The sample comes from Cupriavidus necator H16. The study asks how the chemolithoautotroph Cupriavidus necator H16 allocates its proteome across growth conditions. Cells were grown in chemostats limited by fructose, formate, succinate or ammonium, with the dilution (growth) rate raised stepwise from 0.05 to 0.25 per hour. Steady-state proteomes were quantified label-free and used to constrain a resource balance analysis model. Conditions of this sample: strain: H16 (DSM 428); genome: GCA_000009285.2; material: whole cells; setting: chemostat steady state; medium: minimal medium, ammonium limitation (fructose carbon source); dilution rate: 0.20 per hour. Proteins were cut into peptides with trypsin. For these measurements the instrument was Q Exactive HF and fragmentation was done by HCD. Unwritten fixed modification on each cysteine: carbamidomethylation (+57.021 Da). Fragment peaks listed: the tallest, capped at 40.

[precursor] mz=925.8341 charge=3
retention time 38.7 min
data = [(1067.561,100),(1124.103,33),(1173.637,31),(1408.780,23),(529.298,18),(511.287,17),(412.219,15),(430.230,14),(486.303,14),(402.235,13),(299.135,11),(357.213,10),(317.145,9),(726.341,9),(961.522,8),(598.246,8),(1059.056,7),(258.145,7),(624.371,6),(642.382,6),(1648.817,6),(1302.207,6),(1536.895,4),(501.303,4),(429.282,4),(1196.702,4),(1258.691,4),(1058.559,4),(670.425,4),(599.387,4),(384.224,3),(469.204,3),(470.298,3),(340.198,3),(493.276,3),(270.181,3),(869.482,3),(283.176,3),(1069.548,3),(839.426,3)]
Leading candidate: TASGIVIPDNAAEKPDQGEVLAIGPGKK, probability 99%
Modifications: none; Monoisotopic mass: 2774.4814 Da; Error: -0.3 ppm; Share of listed intensity explained: 91%; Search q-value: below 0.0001; Protein match: Co-chaperonin GroES (groES, Q0KDR8); Location: 21-48; Species: Cupriavidus necator; Order taken from the database: T1-A2, P8-D9, N10-K14, P15-D16, Q17-L21, P25-K28
Ions assigned: [(429.282, "y4"), (486.303, "y5"), (599.387, "y6"), (670.425, "y7"), (1196.702, "y12"), (1408.780, "y14"), (961.522, "y19 2+"), (1067.561, "y21 2+"), (1124.103, "y22 2+"), (1173.637, "y23 2+"), (1258.691, "y25 2+"), (1302.207, "y26 2+"), (317.145, "b4"), (430.230, "b5"), (529.298, "b6"), (642.382, "b7"), (1058.559, "y21-H2O 2+"), (1059.056, "y21-NH3 2+"), (299.135, "b4-H2O"), (412.219, "b5-H2O"), (511.287, "b6-H2O"), (624.371, "b7-H2O"), (402.235, "a5"), (501.303, "a6"), (258.145, "internal EK"), (270.181, "internal GIV"), (283.176, "internal PGK"), (340.198, "internal GPGK"), (357.213, "internal SGIV"), (469.204, "internal PDNAA"), (598.246, "internal PDNAAE")]